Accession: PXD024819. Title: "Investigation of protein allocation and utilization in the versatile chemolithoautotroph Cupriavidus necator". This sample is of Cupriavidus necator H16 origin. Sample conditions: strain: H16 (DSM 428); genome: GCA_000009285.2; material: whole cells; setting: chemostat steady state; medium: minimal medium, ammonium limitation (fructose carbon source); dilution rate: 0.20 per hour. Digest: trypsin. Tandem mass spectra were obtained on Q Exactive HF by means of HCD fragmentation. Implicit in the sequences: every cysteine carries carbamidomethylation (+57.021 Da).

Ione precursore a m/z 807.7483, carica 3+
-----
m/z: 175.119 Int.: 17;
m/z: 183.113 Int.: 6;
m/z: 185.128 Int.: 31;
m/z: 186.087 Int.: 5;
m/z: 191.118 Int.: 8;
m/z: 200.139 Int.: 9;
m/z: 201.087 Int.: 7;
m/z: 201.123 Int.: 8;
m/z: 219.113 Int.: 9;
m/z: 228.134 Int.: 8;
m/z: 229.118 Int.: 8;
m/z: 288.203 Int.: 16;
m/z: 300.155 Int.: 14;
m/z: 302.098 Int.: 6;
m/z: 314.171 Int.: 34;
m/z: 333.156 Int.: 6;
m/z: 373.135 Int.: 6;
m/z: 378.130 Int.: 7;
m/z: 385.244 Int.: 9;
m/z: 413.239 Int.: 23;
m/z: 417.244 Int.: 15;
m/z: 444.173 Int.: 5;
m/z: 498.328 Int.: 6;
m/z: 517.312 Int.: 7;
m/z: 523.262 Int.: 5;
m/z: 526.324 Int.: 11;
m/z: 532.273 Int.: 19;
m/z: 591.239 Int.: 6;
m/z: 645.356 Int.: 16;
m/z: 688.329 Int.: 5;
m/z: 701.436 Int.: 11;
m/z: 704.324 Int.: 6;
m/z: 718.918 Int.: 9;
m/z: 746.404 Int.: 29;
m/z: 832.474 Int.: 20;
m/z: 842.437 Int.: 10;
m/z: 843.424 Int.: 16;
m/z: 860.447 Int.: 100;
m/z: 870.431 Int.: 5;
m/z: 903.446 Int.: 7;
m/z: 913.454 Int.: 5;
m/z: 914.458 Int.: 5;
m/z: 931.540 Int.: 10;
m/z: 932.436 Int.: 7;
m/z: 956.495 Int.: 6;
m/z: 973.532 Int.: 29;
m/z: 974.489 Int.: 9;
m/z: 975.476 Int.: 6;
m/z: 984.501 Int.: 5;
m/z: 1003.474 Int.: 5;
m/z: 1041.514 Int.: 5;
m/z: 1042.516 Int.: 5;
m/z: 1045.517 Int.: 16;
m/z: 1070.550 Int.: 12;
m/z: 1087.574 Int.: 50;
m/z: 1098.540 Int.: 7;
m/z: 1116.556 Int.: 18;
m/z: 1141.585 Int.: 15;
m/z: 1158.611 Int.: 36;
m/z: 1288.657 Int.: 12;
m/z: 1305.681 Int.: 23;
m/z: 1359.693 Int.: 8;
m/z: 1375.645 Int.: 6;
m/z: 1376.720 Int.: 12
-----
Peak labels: 175.119 (y1 +R); 288.203 (y2 +L); 417.244 (y3 +E); 532.273 (y4 +D); 645.356 (y5 +L); 746.404 (y6 +T); 860.447 (y7 +N); 973.532 (y8 +I); 1087.574 (y9 +N); 1158.611 (y10 +A); 1305.681 (y11 +F); 1376.720 (y12 +A); 185.128 (b2 +LA); 314.171 (b3 +E); 413.239 (b4 +V); 526.324 (b5 +L); 903.446 (b8 +FDD); 974.489 (b9 +A); 1045.517 (b10 +A); 1116.556 (b11 +A); 842.437 (y7-H2O); 843.424 (y7-NH3); 956.495 (y8-NH3); 1070.550 (y9-NH3); 1141.585 (y10-NH3); 1288.657 (y11-NH3); 1359.693 (y12-NH3); 1098.540 (b11-H2O); 385.244 (a4); 498.328 (a5); 186.087 (internal AN); 191.118 (internal AF-CO); 200.139 (internal NI-CO); 201.087 (internal AE); 201.123 (internal EV-CO); 219.113 (internal AF); 228.134 (internal NI); 229.118 (internal EV); 300.155 (internal AEV); 302.098 (internal DDA); 333.156 (internal FAN); 373.135 (internal DDAA); 378.130 (internal FDD)
Suggested sequence: LAEVLFDDAAAFANINTLDELR, 0.99
Modified residues: none | Chemical formula: C108H169N27O36 | Theoretical neutral mass: 2420.2224 Da | Source protein: Molybdenum cofactor guanylyltransferase (mobA, Q0K8K6) | Location: 173-194 | Protein's organism: Cupriavidus necator | Order not shown by the fragments: L1-A2, F6-D8